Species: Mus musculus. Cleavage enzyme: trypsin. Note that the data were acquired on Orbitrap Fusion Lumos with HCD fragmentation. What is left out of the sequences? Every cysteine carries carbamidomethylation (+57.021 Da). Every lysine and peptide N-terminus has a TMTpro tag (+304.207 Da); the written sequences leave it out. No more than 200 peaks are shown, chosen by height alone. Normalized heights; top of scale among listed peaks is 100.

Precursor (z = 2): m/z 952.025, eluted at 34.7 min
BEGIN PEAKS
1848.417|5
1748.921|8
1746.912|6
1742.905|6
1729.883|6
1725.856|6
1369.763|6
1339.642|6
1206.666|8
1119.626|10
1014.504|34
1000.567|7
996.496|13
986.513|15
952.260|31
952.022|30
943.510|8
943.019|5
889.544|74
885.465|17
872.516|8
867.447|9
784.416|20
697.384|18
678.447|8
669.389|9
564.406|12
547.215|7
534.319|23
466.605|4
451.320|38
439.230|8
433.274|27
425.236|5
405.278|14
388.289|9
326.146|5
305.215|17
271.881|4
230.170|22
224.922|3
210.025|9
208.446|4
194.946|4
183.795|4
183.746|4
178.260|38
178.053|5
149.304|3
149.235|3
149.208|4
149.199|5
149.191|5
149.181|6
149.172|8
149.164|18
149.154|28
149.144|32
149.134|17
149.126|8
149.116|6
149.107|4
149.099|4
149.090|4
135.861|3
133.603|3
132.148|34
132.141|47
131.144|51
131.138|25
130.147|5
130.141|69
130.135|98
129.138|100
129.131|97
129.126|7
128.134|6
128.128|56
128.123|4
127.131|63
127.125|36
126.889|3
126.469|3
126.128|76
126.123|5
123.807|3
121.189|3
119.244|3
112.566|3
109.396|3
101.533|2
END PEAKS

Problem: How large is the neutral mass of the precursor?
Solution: 1902.035 Da, found by subtracting 1.00728 from the m/z and multiplying the difference by 2.

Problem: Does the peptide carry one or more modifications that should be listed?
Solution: No, there is none to report.

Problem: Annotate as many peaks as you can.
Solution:
mz,ion
129.138,tag reporter
130.135,tag reporter
129.131,tag reporter
126.128,tag reporter
889.544,y5
130.141,tag reporter
127.131,tag reporter
128.128,tag reporter
131.144,tag reporter
132.141,tag reporter
451.320,y1
127.125,tag reporter
1014.504,b6
132.148,tag reporter
952.022,parent^2
433.274,b1
131.138,tag reporter
534.319,b2
784.416,b4
697.384,b3
305.215,intact tag
885.465,b5
986.513,a6
405.278,a1
996.496,b6-H2O
564.406,y2
1119.626,y7
669.389,a3
867.447,b5-H2O
872.516,y5-NH3
678.447,y3
943.510,parent-NH3^2
439.230,internal PNNL
1206.666,y8
129.126,tag reporter
1000.567,y6-H2O
128.134,tag reporter
1339.642,b9
326.146,internal PNN
943.019,parent-H2O^2
130.147,tag reporter
126.123,tag reporter
128.123,tag reporter

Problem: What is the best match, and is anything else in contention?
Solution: QTYSTEPNNLK
Reliability: 99%
Lower-ranked matches: -

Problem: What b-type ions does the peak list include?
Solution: b1, b2, b3, b4, b5, b6 and b9.

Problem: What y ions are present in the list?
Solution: y1, y2, y3, y5, y7 and y8.